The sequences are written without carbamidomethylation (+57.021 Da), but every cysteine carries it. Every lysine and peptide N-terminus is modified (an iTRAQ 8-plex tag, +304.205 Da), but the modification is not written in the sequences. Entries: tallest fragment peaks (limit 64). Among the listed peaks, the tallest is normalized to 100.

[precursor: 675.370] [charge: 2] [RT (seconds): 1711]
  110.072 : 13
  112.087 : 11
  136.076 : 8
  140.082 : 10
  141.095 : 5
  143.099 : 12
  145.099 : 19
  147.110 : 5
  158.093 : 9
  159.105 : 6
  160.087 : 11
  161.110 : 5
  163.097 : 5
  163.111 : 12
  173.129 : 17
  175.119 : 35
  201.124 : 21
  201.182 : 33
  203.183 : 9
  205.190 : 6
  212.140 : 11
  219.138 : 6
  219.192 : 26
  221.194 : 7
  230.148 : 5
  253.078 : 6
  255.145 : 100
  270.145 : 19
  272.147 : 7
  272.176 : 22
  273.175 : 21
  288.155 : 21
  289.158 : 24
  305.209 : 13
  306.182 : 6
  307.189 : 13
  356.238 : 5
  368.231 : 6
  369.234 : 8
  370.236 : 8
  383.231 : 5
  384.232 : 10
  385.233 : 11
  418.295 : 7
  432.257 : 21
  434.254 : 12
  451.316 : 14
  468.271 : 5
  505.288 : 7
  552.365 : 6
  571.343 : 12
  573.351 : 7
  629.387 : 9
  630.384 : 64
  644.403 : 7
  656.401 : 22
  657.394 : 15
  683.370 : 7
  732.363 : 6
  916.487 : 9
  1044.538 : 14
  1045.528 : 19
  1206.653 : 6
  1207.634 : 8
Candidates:
1. EALGGADSGLR | 0.90
PTMs: only the fixed ones
Calculated monoisotopic mass: 1348.7253 Da
Order not fixed by the main ion series: G4-D7, S8-L10
Interpreted peaks:
mz,ion
175.119,y(1)
432.257,y(4)
657.394,b(4)-H2O
1044.538,b(9)-H2O
434.254,b(1)
112.087,imm. R-NH3
916.487,y(10)
158.093,y(1)-NH3
505.288,b(2)
732.363,y(8)

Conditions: The sample was obtained from Penaeus vannamei. Recorded for this sample: material: hepatopancreas; treatment: white spot syndrome virus infection; time: 12 h post infection. The protein sample was treated with trypsin for digestion. For these measurements the instrument was Q Exactive HF.